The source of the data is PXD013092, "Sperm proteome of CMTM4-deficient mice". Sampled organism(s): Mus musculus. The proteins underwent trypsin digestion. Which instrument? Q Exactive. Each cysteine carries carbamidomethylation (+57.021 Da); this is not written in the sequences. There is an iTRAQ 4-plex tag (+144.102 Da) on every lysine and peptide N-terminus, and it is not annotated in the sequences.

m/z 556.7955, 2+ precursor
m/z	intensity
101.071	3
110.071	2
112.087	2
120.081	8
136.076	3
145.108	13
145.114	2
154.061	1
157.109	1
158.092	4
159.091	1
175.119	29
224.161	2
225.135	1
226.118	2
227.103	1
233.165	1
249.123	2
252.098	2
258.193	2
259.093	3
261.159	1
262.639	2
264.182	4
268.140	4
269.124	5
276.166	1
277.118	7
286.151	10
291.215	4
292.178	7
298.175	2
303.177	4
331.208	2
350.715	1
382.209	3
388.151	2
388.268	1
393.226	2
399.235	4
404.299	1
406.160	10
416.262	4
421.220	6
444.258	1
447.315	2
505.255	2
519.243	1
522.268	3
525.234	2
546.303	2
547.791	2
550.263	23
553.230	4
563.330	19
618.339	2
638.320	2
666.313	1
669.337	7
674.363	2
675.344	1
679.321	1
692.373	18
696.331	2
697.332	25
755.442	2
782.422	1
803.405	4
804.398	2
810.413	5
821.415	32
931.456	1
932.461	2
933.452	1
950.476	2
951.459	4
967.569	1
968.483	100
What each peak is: 101.071 is immonium Q, 112.087 is immonium R-NH3, 120.081 is immonium F, 145.108 is tag ion, 157.109 is y1-H2O, 158.092 is y1-NH3, 175.119 is y1, 233.165 is int(FL-CO), 249.123 is int(EF-CO), 259.093 is int(EE), 261.159 is int(FL), 264.182 is a1, 277.118 is int(EF), 286.151 is y2-NH3, 292.178 is b1, 303.177 is y2, 388.151 is int(EEF-H2O), 393.226 is a2, 399.235 is y3-NH3, 406.160 is int(EEF), 416.262 is y3, 421.220 is b2, 519.243 is int(EEFL), 522.268 is a3, 546.303 is y4-NH3, 547.791 is parent-H2O^2, 550.263 is b3, 563.330 is y4, 669.337 is a4, 674.363 is y5-H2O, 675.344 is y5-NH3, 679.321 is b4-H2O, 692.373 is y5, 697.332 is b4, 782.422 is a5, 803.405 is y6-H2O, 810.413 is b5, 821.415 is y6
Candidate: FEEFLQR, probability 0.99
Mods: only the fixed ones | Theoretical neutral mass: 1111.5784 Da | Matched intensity: 61% | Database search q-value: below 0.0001 | From protein: 2-oxoglutarate dehydrogenase complex component E1 (Ogdh, Q60597) | Measured neutral mass: 1111.576 Da